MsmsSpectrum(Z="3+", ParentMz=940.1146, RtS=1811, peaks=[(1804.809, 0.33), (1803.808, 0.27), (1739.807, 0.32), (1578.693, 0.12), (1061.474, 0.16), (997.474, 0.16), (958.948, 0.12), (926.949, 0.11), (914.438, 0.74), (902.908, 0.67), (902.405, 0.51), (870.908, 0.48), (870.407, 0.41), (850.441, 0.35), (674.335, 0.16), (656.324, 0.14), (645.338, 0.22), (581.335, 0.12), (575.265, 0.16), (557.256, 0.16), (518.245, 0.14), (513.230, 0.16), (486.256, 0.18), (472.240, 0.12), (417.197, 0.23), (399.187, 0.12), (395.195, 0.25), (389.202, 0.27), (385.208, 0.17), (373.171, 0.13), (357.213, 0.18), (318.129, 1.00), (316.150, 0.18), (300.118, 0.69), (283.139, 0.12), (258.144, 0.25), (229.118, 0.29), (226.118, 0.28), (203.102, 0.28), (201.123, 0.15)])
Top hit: TTDVTGVVELPQGTEMVM[+15.9949]PGDHITM[+15.9949]K - 0.95
Molecular formula: C118H196N30O43S3
Theoretical neutral mass: 2817.3235 Da
Precursor mass error: -0.5 ppm
Cleavages seen: 13 of 25
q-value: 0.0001
From protein: Elongation factor Tu (tuf, A3DJ00)
Position in protein: 341-366
Organism: Acetivibrio thermocellus
Precursor neutral mass: 2817.322 Da
Matched peaks: internal-VT = 201.123 | b2 = 203.102 | internal-PQ = 226.118 | internal-VE = 229.118 | internal-VTG = 258.144 | internal-PQG = 283.139 | b3-H2O = 300.118 | internal-TDV = 316.150 | b3 = 318.129 | internal-VTGV = 357.213 | internal-DVTG = 373.171 | internal-GVVE = 385.208 | a4 = 389.202 | y3 = 395.195 | b4-H2O = 399.187 | b4 = 417.197 | internal-PQGTE = 513.230 | b5 = 518.245 | b6-H2O = 557.256 | b6 = 575.265 | y5-CH4SO = 581.335 | y5 = 645.338 | b7-H2O = 656.324 | b7 = 674.335 | y8-CH4SO = 850.441 | y16-CH4SO^2 = 870.407 | y16-CH4SO^2 isotope = 870.908 | y16^2 = 902.405 | y16^2 isotope = 902.908 | y8 = 914.438 | y17-CH4SO^2 = 926.949 | y17^2 = 958.948 | y9-CH4SO = 997.474 | y9 = 1061.474 | y14 = 1578.693 | y16-CH4SO = 1739.807 | y16 = 1803.808 | y16 isotope = 1804.809

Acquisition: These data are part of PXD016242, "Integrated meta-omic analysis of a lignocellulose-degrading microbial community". Digestion was done with trypsin. Fragment spectra were generated by HCD and measured on Q Exactive.